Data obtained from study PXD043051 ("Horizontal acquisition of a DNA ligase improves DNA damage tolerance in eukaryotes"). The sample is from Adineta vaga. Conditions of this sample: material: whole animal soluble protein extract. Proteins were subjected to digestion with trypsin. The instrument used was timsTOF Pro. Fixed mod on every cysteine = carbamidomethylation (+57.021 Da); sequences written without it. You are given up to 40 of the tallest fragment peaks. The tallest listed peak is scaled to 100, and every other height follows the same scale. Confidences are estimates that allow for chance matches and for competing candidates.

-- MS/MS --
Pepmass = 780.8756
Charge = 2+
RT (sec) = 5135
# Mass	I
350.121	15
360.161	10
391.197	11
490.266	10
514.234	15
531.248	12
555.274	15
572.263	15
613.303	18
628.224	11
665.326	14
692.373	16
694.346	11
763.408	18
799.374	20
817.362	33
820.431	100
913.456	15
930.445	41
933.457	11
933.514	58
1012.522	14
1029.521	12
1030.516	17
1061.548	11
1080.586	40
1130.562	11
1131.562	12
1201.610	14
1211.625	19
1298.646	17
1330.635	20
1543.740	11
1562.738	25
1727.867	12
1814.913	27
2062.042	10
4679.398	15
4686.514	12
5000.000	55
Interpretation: MMSMFLGAEIFQR
Confidence: 0.99
Could also be: none
Chemical formula: C69H109N17O18S3
Calculated monoisotopic mass: 1559.7299 Da
Intensity explained: 36%
Bonds covered: 7 of 12
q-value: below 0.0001
Measured neutral mass: 1559.737 Da
Order taken from the database: E9-R13
Identified fragments: b_3 350.121 | b_5 628.224 | y_5 692.373 | y_6 763.408 | y_7 820.431 | y_8 933.514 | y_9 1080.586 | y_10 1211.625 | y_11 1298.646